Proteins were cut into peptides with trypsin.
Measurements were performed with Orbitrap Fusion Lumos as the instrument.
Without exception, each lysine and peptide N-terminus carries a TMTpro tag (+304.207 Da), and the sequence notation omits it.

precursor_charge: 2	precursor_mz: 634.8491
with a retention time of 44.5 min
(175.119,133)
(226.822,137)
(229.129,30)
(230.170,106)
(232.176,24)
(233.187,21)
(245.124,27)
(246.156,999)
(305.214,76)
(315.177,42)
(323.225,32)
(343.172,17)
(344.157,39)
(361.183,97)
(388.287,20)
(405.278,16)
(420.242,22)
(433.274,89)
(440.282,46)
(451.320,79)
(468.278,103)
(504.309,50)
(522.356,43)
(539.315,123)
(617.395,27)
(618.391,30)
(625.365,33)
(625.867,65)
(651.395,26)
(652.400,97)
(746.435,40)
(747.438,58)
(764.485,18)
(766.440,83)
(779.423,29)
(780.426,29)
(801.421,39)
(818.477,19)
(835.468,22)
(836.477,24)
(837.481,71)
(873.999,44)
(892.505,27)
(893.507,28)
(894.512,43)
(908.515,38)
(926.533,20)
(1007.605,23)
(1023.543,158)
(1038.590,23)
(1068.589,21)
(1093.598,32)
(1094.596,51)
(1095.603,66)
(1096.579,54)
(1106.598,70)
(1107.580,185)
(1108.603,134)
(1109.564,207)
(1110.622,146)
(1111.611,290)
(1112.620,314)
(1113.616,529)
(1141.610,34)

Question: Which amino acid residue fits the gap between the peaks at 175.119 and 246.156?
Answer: A gap of 71.037 fits alanine (A), residue mass 71.037.

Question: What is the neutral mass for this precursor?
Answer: 1267.684 Da = 2 × (m/z − 1.00728).

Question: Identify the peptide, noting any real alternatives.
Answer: YALNAAN(+0.98)AR 0.99

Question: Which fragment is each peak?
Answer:
- 246.156: y2
- 1023.543: b7
- 175.119: y1
- 539.315: b2
- 468.278: b1
- 361.183: y3
- 652.400: b3
- 766.440: b4
- 305.214: whole tag
- 837.481: b5
- 440.282: a1
- 801.421: y8
- 344.157: y3-NH3
- 908.515: b6
- 229.129: y2-NH3
- 343.172: y3-H2O

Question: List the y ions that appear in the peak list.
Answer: y1, y2, y3 and y8.

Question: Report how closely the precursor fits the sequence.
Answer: The m/z should be 634.8495 in theory, so the error is -0.7 ppm.